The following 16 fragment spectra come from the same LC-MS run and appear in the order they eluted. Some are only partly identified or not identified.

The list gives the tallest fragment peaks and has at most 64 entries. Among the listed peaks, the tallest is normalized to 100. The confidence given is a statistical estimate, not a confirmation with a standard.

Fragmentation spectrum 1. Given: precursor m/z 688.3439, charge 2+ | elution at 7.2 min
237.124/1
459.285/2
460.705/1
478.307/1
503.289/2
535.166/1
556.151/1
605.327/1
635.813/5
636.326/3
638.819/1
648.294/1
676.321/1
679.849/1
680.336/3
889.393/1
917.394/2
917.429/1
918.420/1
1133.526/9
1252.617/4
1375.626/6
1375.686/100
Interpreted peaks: none
Top candidate: unassigned

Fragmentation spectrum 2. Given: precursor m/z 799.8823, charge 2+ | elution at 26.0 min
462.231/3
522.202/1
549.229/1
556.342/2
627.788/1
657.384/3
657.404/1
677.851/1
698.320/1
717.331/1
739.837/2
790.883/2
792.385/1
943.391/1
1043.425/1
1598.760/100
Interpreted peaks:
556.342	y6
657.384	y7 +T
462.231	b4
1043.425	b9
698.320	b13^2+
790.883	parent-18^2+
1598.760	parent
Top candidate: KAFDDSYDTPIAAGK
Certainty: fairly confident
Intensity explained: 91%
Cleavages seen: 4 of 14
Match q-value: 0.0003
Residues whose order the peaks leave open: K1-D4, D5-D8, P10-A13, G14-K15

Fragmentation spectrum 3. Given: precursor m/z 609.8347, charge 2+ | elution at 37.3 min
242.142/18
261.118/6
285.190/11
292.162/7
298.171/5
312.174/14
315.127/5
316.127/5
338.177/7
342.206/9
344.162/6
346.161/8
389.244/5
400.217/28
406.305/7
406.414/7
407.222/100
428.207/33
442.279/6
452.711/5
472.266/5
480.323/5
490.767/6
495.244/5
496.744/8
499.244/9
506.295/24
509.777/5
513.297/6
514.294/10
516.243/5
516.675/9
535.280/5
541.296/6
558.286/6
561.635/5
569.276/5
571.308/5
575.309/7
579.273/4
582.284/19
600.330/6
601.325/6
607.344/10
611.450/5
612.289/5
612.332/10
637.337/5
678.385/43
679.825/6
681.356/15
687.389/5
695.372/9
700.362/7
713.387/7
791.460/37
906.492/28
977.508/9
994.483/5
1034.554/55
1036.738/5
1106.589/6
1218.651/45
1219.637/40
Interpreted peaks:
407.222	y3 +PYK
506.295	y4 +V
607.344	y5 +T
678.385	y6 +A
791.460	y7 +I
906.492	y8 +D
1034.554	y10 +GA
428.207	b5
541.296	b6 +I
612.332	b7 +A
713.387	b8 +T
292.162	y2-18
695.372	b8-18
400.217	a5
513.297	a6
601.325	parent-17^2+
315.127	internal AGAD
Top candidate: LAGADIATVPYK
Certainty: confident
Intensity explained: 51%
Cleavages seen: 7 of 11
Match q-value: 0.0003
Residues whose order the peaks leave open: L1-A2, G3-A4, P10-K12

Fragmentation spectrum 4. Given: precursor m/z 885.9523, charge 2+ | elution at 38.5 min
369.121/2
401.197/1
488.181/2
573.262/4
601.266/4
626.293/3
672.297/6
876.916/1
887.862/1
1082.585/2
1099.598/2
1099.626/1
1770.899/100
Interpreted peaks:
1099.598	y12
488.181	b4
601.266	b5 +I
672.297	b6 +A
1082.585	y12-17
369.121	b3-18
1770.899	parent
Top candidate: C(pyrocam)KDTIAPTGTIAQGVGAK
Certainty: tentative

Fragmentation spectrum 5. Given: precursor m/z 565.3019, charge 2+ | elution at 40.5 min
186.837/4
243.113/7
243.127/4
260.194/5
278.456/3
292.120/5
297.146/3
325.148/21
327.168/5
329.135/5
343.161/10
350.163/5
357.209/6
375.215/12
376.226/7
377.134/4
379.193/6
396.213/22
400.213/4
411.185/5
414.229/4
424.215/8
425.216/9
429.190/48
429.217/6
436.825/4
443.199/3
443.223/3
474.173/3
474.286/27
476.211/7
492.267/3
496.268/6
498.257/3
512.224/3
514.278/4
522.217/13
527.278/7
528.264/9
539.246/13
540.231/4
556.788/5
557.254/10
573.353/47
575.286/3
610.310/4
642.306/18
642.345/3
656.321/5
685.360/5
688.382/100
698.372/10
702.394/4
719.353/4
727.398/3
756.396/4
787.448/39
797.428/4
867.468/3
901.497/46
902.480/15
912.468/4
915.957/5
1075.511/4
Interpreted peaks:
260.194	y2 +IK
375.215	y3 +D
474.286	y4 +V
573.353	y5 +V
688.382	y6 +D
787.448	y7 +V
901.497	y8 +N
343.161	b3 +EVN
557.254	b5 +VD
656.321	b6 +V
357.209	y3-18
492.267	y9-17^2+
325.148	b3-18
424.215	b4-18
539.246	b5-18
540.231	b5-17
556.788	parent-17^2+
Top candidate: EVNVDVVDIK
Certainty: confident
Intensity explained: 53%
Cleavages seen: 7 of 9
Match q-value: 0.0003
Residues whose order the peaks leave open: E1-V2, I9-K10

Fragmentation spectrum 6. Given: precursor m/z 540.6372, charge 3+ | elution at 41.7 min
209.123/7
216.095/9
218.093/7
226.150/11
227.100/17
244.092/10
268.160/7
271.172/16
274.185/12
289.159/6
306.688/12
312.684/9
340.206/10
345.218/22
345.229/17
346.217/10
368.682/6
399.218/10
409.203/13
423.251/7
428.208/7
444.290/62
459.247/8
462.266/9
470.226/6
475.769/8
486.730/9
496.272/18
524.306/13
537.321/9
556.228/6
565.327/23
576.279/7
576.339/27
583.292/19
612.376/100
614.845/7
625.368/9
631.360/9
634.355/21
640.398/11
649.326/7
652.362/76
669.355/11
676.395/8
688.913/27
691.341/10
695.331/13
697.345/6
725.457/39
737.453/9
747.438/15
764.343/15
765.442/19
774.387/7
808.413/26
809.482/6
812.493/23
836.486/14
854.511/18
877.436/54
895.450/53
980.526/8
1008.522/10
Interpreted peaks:
274.185	y2 +VR
345.229	y3 +A
444.290	y4 +V
271.172	y5^2+ +P
612.376	y6 +A
306.688	y6^2+
725.457	y7 +L
812.493	y8 +S
576.339	y11^2+ +PEL
640.398	y12^2+ +K
688.913	y13^2+ +P
244.092	b2 +(cam)-GE
695.331	b6
808.413	b7 +L
895.450	b8 +S
1008.522	b9 +L
524.306	y5-17
877.436	b8-18
216.095	a2
227.100	internal EP
565.327	internal PKPEL
652.362	internal PKPELS
Top candidate: (cam)-GEPKPELSLAPVAVR
Certainty: tentative
Other candidates: GE(cam)PKPELSLAPVAVR (doubtful)
Same sequence; the site is what is uncertain.

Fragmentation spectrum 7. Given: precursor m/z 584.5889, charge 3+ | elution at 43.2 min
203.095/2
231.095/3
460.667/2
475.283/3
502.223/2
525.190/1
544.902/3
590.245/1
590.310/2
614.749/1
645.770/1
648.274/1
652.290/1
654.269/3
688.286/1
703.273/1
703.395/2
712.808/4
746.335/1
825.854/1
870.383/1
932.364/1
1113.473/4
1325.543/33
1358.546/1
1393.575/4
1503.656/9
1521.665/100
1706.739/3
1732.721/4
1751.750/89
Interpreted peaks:
475.283	y4
590.310	y5 +D
703.395	y6 +L
870.383	y7 +E(ca)
1113.473	y9 +QD
614.749	y10^2+ +D
1325.543	y11 +P
712.808	y12^2+ +V
1521.665	y13 +P
825.854	y14^2+ +E
231.095	b2 +TE
654.269	y11-18^2+
1503.656	y13-18
1751.750	parent
652.290	internal PVPDQD
Top candidate: TEPVPDQDELDQLSK with a calcium ion in place of two protons (+37.947 Da); the site is not settled
Certainty: fairly confident

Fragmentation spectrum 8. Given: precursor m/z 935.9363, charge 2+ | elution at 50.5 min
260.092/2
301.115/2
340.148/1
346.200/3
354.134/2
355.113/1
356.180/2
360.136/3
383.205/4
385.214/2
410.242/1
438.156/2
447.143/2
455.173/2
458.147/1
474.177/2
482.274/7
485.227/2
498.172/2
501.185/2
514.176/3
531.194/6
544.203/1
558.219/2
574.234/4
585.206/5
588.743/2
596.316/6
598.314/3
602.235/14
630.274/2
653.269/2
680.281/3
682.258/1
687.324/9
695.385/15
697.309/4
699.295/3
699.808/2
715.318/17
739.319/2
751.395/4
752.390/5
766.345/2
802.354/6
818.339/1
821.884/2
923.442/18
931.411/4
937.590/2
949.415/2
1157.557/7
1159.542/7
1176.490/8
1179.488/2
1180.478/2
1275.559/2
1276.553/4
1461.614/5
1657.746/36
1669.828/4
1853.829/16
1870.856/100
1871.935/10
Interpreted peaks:
1176.490	y9
588.743	y9^2+
1275.559	y10 +V
1461.614	y11 +W
1657.746	y13 +PV
410.242	b4
596.316	b5 +W
695.385	b6 +V
1870.856	parent
Top candidate: NVPVWVPDNC(cam)IQC(cam)NR
Certainty: doubtful

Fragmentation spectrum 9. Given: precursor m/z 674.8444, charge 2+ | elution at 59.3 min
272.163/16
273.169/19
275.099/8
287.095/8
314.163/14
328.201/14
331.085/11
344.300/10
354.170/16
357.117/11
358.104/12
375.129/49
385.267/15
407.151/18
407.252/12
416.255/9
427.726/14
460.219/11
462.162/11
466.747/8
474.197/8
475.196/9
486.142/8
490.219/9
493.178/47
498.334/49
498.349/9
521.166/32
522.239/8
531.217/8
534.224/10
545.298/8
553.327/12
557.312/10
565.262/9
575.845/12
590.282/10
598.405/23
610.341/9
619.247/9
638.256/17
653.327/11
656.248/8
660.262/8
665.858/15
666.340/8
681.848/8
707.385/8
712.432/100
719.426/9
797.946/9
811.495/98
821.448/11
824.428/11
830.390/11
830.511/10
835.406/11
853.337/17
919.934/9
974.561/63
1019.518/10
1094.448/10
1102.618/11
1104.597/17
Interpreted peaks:
498.334	y4
712.432	y6 +DV
811.495	y7 +V
974.561	y8 +Y
1102.618	y9 +Q
375.129	b3 +MDQ
357.117	b3-18
358.104	b3-17
521.166	b4-17
619.247	b5-18
666.340	parent-17^2+
407.151	internal DQY
Top candidate: MDQYVDVLIPR
Certainty: fairly confident
Intensity explained: 43%
Cleavages seen: 5 of 10
Residues whose order the peaks leave open: M1-D2, D6-V7, L8-R11

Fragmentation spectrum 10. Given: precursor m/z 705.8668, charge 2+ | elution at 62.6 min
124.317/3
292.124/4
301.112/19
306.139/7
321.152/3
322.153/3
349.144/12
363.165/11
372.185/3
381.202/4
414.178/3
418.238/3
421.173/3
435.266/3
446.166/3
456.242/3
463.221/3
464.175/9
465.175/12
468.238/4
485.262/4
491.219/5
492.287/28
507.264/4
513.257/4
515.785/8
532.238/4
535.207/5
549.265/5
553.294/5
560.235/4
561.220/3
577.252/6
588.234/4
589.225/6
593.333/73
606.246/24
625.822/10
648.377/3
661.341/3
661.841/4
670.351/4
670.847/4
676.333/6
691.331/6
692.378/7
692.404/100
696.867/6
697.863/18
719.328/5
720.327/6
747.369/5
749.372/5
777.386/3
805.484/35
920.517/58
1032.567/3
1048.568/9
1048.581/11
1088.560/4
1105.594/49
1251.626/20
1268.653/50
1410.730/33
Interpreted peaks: none
Top candidate: no peptide assigned

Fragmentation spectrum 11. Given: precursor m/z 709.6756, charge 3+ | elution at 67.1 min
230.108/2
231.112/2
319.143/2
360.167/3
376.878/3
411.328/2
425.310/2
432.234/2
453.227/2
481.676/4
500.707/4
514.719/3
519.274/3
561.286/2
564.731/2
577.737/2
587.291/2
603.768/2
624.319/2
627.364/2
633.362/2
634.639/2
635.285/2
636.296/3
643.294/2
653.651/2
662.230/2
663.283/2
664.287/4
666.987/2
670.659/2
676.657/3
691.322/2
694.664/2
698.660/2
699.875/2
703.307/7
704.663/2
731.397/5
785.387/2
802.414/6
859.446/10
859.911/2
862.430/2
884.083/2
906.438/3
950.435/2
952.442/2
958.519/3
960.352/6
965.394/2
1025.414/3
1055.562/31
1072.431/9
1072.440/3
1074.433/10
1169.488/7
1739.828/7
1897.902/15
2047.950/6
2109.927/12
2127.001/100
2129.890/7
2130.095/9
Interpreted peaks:
432.234	y4
561.286	y5 +E
731.397	y7 +GL
802.414	y8 +A
859.446	y9 +G
958.519	y10 +V
1055.562	y11 +P
1739.828	y17
1897.902	y19 +SA
230.108	b2 +TQ
1072.440	b10
1169.488	b11 +P
785.387	y8-17
519.274	y11-18^2+
2127.001	parent
Top candidate: TQSAFSEEGLPVGAGLEDLGK, carrying a sodium ion in place of a proton (+21.982 Da) at an undetermined site
Certainty: tentative

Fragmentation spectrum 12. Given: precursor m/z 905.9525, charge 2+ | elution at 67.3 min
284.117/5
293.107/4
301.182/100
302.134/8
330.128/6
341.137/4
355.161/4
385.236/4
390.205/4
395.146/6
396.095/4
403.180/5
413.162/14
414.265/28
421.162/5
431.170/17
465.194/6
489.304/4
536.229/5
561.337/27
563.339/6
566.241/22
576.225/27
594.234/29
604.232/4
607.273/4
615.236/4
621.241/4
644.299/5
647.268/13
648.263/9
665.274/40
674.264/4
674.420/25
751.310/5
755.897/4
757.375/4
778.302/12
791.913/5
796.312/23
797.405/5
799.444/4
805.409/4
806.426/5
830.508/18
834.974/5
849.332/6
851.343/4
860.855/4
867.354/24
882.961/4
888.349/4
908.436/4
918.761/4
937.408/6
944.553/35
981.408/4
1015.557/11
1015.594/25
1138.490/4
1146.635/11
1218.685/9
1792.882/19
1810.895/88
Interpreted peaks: none
Top candidate: not identified

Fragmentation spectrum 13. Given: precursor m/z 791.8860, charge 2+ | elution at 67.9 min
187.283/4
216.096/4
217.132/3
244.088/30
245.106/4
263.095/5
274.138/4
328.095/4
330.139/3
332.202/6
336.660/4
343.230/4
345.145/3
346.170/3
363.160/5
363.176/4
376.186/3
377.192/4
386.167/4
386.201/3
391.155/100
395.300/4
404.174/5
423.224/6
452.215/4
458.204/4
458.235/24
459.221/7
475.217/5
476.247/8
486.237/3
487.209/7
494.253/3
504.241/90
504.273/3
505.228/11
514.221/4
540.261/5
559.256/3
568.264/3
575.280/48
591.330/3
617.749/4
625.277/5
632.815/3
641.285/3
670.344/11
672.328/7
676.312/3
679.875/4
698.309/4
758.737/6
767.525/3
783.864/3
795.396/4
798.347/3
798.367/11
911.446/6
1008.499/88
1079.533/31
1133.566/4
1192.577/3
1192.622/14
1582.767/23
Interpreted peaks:
568.264	y4
798.367	y6 +TE
911.446	y7 +L
1008.499	y8 +P
1079.533	y9 +A
1192.622	y10 +L
670.344	y11^2+ +F
391.155	b3 +(cam)-ADF
504.241	b4 +L
575.280	b5 +A
672.328	b6 +P
486.237	b4-18
216.096	a2
363.160	a3
476.247	a4
1582.767	parent
376.186	internal DFL
Top candidate: (cam)-ADFLAPLTEYTER
Certainty: leaning

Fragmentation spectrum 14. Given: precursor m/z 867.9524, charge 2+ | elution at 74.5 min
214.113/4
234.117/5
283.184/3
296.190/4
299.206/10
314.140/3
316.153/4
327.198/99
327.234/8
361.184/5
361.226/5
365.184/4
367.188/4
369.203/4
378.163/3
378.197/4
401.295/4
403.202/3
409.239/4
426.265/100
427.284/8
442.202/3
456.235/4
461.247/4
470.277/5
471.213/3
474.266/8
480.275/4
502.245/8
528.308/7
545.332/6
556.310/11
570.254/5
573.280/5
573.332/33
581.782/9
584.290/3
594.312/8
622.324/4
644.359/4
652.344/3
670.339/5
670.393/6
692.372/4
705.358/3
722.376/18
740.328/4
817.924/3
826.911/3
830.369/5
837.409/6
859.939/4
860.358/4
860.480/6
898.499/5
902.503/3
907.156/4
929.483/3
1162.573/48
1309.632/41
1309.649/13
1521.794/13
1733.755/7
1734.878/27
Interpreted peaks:
367.188	y3 +GYK
480.275	y4 +I
594.312	y5 +N
722.376	y7 +AG
837.409	y8 +D
1162.573	y11 +PDL
581.782	y11^2+
1309.649	y12 +F
1521.794	y14 +LV
214.113	b2 +NV
327.198	b3 +L
426.265	b4 +V
573.332	b5 +F
670.393	b6 +P
898.499	b8 +DL
705.358	y7-17
573.280	y11-17^2+
409.239	b4-17
556.310	b5-17
299.206	a3
Top candidate: NVLVFPDLDAGNIGYK
Certainty: confident
Intensity explained: 61%
Cleavages seen: 10 of 15
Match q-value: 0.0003
Residues whose order the peaks leave open: N1-V2, D7-L8, A10-G11, G14-K16

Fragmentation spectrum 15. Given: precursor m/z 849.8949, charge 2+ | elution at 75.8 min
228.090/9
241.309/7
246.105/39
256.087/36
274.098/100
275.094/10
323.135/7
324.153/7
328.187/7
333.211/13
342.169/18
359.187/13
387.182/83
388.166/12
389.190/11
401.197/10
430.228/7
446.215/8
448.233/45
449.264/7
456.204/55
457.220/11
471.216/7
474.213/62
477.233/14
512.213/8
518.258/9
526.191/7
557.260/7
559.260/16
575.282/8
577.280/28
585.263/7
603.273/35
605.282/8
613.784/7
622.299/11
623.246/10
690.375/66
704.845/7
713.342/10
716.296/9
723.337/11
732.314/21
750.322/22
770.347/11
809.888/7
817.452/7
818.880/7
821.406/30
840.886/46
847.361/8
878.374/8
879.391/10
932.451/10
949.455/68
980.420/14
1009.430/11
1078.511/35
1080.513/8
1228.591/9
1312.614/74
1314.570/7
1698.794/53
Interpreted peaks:
333.211	y3 +SVK
448.233	y4 +D
577.280	y5 +E
690.375	y6 +L
821.406	y7 +M
949.455	y8 +Q
1078.511	y9 +E
1312.614	y11 +SF
713.342	y12^2+ +L
274.098	b2 +(cam)-SE
387.182	b3 +L
474.213	b4 +S
750.322	b6 +FE
878.374	b7 +Q
1009.430	b8 +M
430.228	y4-18
559.260	y5-18
932.451	y8-17
704.845	y12-17^2+
256.087	b2-18
456.204	b4-18
603.273	b5-18
732.314	b6-18
246.105	a2
359.187	a3
840.886	parent-18^2+
477.233	internal ELSF
Top candidate: (cam)-SELSFEQMLEDSVK
Certainty: leaning

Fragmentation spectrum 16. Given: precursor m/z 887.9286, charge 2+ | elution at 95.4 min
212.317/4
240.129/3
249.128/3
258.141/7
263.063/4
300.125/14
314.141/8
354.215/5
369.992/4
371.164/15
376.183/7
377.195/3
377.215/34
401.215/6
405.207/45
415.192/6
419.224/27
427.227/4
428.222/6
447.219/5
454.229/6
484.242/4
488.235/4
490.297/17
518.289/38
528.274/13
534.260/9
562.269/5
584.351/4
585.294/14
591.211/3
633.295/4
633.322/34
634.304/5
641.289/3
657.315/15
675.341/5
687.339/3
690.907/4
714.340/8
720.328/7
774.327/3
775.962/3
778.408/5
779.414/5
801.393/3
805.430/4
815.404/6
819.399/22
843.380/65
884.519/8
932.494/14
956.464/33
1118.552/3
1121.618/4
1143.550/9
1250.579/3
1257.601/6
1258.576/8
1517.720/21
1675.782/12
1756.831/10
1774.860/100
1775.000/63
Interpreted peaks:
300.125	y2 +SH(cam)
371.164	y3 +A
484.242	y4 +I
585.294	y5 +T
714.340	y6 +E
843.380	y7 +E
956.464	y8 +I
1517.720	y12
1675.782	y14 +SA
258.141	b3 +VSA
405.207	b4 +F
518.289	b5 +I
633.322	b6 +D
819.399	b7 +W
932.494	b8 +I
240.129	b3-18
801.393	b7-18
377.215	a4
490.297	a5
1774.860	parent
376.183	internal FID
415.192	internal IDW
419.224	internal SAFI
447.219	internal AFID
Top candidate: VSAFIDWIEETIASH(cam)
Certainty: tentative
Other candidates: VSAFIDWIE(cam)ETIASH (doubtful)
Same sequence; the site is what is uncertain.

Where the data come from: Enzymatic digestion was performed using trypsin.